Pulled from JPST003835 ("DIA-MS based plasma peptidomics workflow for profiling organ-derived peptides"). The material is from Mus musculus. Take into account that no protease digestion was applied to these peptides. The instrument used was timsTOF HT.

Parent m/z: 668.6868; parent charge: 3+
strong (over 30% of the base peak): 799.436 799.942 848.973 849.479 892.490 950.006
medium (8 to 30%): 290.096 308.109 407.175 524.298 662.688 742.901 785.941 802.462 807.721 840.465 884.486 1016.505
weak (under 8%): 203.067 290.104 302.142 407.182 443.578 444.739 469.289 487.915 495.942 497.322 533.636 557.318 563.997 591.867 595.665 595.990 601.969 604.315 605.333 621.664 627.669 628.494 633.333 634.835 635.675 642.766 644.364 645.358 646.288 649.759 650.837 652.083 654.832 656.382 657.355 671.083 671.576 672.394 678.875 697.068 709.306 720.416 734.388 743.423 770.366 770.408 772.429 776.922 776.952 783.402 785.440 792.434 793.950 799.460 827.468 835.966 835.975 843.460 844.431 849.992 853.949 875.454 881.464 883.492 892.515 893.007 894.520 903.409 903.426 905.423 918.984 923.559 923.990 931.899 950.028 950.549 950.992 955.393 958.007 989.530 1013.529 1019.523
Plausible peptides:
* GTNEIMKELIARQIVSDS (prob. 99%)
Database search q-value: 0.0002
Neutral mass: 2003.039 Da
Order taken from the database: G1-M6, K7-E8, A11-R12
What each peak is: 203.067 [y2-H2O], 290.096 [y3-H2O], 308.109 [y3], 407.175 [y4], 469.289 [internal IARQ], 497.322 [internal RQIV], 646.288 [b6], 662.688 [precursor-H2O 3+], 678.875 [b12 2+], 734.388 [b13-NH3 2+], 742.901 [b13 2+], 799.436 [b14 2+], 799.942 [b14 2+ iso1], 840.465 [b15-NH3 2+], 848.973 [b15 2+], 849.479 [b15 2+ iso1], 875.454 [y8], 883.492 [b16-H2O 2+], 892.490 [b16 2+], 903.426 [b8], 950.006 [b17 2+], 1016.505 [b9]